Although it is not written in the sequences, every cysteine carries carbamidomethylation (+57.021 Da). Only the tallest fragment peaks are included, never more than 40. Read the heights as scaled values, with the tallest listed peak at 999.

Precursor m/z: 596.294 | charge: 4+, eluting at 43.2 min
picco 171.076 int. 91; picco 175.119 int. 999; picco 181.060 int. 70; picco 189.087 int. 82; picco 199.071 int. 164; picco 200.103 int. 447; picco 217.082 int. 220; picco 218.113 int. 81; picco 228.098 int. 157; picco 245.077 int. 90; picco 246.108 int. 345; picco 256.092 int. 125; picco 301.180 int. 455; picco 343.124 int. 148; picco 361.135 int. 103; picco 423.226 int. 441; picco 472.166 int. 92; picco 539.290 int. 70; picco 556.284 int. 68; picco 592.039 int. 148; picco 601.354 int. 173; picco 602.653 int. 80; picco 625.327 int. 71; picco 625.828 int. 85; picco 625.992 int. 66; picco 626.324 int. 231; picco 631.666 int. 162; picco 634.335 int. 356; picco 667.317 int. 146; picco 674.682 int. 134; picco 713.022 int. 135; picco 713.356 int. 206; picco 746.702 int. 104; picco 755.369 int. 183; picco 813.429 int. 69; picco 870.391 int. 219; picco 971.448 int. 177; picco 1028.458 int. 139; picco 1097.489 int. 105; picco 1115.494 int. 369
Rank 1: SGTDESPRLGDGPGSRPDAAQRR - probable, 90%
Formula: C94H156N36O37 | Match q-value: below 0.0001 | Protein: Uncharacterized protein (LtaPh_2409400, A0A640KIQ3) | Taxon: Leishmania tarentolae | Precursor neutral mass: 2381.147 Da
Fragment matches: y1 at 175.119, y5++ at 301.180, internal-AQ at 200.103, y12+++ at 423.226, b11 at 1115.494, y12++ at 634.335, b3 at 246.108, internal-TD at 217.082, y20+++ isotope at 713.356, y5 at 601.354, internal-TD-H2O at 199.071, y18+++ at 631.666, b3-H2O at 228.098, prec-NH3++++ at 592.039, b4-H2O at 343.124, y20+++ at 713.022, y19+++ at 674.682, b11-H2O at 1097.489, y21+++ at 746.702, b4 at 361.135, b5-H2O at 472.166, internal-DE at 245.077, y12-NH3++ at 625.828, internal-TD-CO at 189.087, a3 at 218.113, y17+++ at 602.653, y12-H2O++ at 625.327, internal-PRLGD at 539.290, y7 at 813.429

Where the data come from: Species listed for the study: Leishmania tarentolae and Trypanosoma cruzi cruzi. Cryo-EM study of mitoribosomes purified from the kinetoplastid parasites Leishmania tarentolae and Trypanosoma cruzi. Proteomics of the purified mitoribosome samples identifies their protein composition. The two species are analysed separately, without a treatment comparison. Protein digestion was performed with trypsin. Acquisition details: instrument Q Exactive, fragmentation HCD.